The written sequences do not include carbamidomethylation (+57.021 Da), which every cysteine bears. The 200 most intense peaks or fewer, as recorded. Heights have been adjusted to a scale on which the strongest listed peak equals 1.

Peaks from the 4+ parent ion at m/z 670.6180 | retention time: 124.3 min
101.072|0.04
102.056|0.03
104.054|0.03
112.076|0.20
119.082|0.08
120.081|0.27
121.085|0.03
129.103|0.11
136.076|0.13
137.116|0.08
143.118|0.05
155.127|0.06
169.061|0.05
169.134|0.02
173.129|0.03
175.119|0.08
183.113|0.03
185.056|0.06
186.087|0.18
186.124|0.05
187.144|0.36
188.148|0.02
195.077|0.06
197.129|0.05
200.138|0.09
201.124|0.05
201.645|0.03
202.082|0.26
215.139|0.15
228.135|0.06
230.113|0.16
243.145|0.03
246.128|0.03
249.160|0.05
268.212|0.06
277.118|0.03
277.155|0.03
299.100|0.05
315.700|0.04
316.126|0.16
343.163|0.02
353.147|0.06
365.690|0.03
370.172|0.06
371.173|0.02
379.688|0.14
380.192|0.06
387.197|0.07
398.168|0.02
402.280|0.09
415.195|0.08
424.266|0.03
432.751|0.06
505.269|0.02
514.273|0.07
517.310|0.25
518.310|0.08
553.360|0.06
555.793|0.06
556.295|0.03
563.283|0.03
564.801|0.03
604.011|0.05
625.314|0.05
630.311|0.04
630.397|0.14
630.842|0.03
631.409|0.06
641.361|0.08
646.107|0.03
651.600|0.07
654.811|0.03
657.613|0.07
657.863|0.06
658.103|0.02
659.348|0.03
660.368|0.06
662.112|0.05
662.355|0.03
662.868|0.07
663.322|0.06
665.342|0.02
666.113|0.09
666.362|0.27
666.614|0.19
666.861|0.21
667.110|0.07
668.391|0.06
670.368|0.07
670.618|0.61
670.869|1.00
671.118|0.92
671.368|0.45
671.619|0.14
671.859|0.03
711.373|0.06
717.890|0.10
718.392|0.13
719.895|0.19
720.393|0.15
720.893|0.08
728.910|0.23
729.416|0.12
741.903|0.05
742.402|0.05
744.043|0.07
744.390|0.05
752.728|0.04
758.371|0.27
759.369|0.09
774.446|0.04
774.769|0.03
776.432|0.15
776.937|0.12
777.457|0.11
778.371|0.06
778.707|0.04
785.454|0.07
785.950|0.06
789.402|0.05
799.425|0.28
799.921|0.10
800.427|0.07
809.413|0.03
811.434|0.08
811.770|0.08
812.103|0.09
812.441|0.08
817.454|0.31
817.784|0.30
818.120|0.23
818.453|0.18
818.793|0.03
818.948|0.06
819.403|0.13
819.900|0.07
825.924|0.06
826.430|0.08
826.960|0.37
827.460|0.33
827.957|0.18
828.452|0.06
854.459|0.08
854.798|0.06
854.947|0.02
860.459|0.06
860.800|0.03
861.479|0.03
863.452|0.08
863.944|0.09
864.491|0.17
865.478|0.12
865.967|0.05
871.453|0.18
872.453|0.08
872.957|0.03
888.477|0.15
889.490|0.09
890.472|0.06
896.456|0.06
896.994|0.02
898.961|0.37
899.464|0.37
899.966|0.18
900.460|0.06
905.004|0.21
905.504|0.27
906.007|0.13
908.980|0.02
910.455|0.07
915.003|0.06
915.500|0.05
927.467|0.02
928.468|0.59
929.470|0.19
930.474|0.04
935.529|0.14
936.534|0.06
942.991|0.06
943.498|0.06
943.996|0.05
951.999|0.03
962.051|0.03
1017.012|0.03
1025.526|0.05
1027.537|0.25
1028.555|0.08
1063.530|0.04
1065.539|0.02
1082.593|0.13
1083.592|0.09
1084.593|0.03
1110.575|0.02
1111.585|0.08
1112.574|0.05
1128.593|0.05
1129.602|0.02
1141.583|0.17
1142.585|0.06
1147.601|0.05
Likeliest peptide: [Acetyl]-TQEKEQIKTLNNKFASFIDKVR - 0.95
Modified residues: acetylation on the N-terminus; Chemical formula: C119H195N33O37; Intensity explained: 41%; Source protein: Keratin, type II cytoskeletal 8 (KRT8, P05787); Taxon: Homo sapiens; Precursor neutral mass: 2678.443 Da; Residues whose order the peaks leave open: T1-K8, N12-K13, K20-V21
Peak labels: 101.072 (Q immonium), 102.056 (E immonium), 120.081 (F immonium), 121.085 (F immonium M+1), 175.119 (y1), 201.645 (y3^2), 315.700 (y5^2), 402.280 (y3), 432.751 (y7^2), 505.269 (b8-H2O^2), 514.273 (b8^2), 517.310 (y4), 518.310 (y4 M+1), 555.793 (b9-H2O^2), 556.295 (b9-H2O^2 M+1), 564.801 (b9^2), 630.397 (y5), 662.868 (y11^2), 666.113 (prec-H2O^4), 666.362 (prec-NH3^4), 666.614 (prec-NH3^4 M+1), 666.861 (prec-NH3^4 M+2), 667.110 (prec-NH3^4 M+3), 670.618 (prec^4), 670.869 (prec^4 M+1), 671.118 (prec^4 M+2), 671.368 (prec^4 M+3), 711.373 (y12-NH3^2), 719.895 (y12^2), 720.393 (y12^2 M+1), 720.893 (y12^2 M+2), 776.432 (y13^2), 776.937 (y13^2 M+1), 777.457 (y6), 799.425 (b13^2), 799.921 (b13^2 M+1), 800.427 (b13^2 M+2), 826.960 (y14^2), 827.460 (y14^2 M+1), 827.957 (y14^2 M+2), 828.452 (y14^2 M+3), 864.491 (y7), 935.529 (y8), 936.534 (y8 M+1), 942.991 (b16-H2O^2), 943.498 (b16-H2O^2 M+1), 943.996 (b16-H2O^2 M+2), 951.999 (b16^2), 1017.012 (b17-NH3^2), 1025.526 (b17^2), 1027.537 (b8), 1082.593 (y9), 1083.592 (y9 M+1), 1084.593 (y9 M+2), 1110.575 (b9-H2O), 1128.593 (b9), 1129.602 (b9 M+1)

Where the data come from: The sample derives from Homo sapiens. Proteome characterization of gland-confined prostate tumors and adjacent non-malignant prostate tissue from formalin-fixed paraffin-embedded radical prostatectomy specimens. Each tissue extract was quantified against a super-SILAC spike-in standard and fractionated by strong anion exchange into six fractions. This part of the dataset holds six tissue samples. The protein sample was treated with trypsin for digestion. MS2 fragmentation method: HCD.